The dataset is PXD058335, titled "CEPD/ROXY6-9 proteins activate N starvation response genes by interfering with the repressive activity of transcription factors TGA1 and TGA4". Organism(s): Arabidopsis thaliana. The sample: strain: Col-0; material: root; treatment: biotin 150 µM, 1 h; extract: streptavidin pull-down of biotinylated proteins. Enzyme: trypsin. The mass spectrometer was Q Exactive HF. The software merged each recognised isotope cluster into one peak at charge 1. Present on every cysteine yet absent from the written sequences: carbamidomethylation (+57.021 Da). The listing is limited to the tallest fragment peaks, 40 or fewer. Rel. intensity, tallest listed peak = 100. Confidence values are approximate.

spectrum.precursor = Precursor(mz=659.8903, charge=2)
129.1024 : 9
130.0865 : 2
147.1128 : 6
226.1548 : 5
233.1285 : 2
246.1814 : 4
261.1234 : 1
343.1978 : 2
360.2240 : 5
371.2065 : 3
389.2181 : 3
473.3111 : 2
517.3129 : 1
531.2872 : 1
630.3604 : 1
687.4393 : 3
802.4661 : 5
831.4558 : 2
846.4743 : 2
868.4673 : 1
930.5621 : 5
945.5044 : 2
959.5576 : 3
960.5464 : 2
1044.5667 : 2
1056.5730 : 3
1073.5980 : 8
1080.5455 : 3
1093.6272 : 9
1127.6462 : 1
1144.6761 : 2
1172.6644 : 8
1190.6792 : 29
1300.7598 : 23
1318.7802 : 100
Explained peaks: y1 +K at 147.1128, y2 +V at 246.1814, y3 +N at 360.2240, y4 +I at 473.3111, y6 +TL at 687.4393, y7 +D at 802.4661, y8 +K at 930.5621, y9 +Y at 1093.6272, y10 +P at 1190.6792, b2 +KP at 226.1548, b3 +Y at 389.2181, b4 +K at 517.3129, b7 +DTL at 846.4743, b8 +I at 959.5576, b9 +N at 1073.5980, b10 +V at 1172.6644, y1-H2O at 129.1024, y1-NH3 at 130.0865, y3-NH3 at 343.1978, b3-H2O at 371.2065, b9-NH3 at 1056.5730, a10 at 1144.6761, prec at 1318.7802, internal PY-CO at 233.1285, internal PY at 261.1234
Assignment: KPYKDTLINVK
Match probability: 0.99
Lower-ranked matches: nothing close
Chemical formula: C61H103N15O17; Matched intensity: 86%; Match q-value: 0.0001; Observed mass: 1317.766 Da